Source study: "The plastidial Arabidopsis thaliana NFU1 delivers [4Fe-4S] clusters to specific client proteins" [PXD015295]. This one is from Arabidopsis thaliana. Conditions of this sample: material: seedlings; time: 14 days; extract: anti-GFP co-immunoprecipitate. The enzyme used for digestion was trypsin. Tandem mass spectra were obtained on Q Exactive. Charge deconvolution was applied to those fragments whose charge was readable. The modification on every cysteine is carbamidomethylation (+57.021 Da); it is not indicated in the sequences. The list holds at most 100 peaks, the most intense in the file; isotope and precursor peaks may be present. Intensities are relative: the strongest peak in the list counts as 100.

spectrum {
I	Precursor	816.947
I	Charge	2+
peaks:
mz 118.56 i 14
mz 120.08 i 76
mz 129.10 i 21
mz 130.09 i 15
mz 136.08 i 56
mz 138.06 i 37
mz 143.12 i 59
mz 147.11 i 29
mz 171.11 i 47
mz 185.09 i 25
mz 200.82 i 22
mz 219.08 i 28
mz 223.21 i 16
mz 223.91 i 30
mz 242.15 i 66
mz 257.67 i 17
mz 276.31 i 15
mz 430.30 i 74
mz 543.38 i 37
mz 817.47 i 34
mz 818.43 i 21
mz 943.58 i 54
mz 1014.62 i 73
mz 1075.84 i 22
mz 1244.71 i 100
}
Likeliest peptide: GIAM(+15.99)TEATDALIGLIK (0.99)
Molecular formula: C71H125N17O24S
Matched intensity: 61%
Backbone bonds with an ion: 8 of 15
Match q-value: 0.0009
Organism: Arabidopsis thaliana
Precursor neutral mass: 1631.879 Da
Residues the ladder does not order: G1-I2, T5-E6, T8-L11, G13-I15
Assigned peaks:
1244.71 → y12
430.30 → y4
1014.62 → y10
242.15 → b3
143.12 → a2
943.58 → y9
171.11 → b2
543.38 → y5
147.11 → y1
219.08 → internal AM(+15.99)
129.10 → y1-H2O
130.09 → y1-NH3